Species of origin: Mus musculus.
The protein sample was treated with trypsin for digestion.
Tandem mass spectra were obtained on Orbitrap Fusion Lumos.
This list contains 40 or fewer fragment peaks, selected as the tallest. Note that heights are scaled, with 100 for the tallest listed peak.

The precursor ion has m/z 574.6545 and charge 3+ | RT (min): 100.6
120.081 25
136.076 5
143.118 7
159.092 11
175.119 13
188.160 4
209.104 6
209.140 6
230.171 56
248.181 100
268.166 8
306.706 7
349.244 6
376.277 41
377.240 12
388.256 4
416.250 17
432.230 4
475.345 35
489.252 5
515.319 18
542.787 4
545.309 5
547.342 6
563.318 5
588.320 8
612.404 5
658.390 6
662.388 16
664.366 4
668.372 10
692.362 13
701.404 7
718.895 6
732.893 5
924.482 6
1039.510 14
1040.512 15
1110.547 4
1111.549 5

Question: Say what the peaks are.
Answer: 376.277 is y1 +K(tmt), 475.345 is y2 +V, 612.404 is y3 +H, 306.706 is y3^2, 416.250 is b1 +(tmt)-W, 515.319 is b2 +V, 662.388 is b3 +F, 924.482 is b5 +FD, 1039.510 is b6 +D, 1110.547 is b7 +A, 388.256 is a1, 120.081 is imm. F, 159.092 is imm. W, 230.171 is whole tag, 1040.512 is b6 13C, 1111.549 is b7 13C

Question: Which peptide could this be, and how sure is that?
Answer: (tmt)-WVFFDDAHVK(tmt) (confidence 0.99)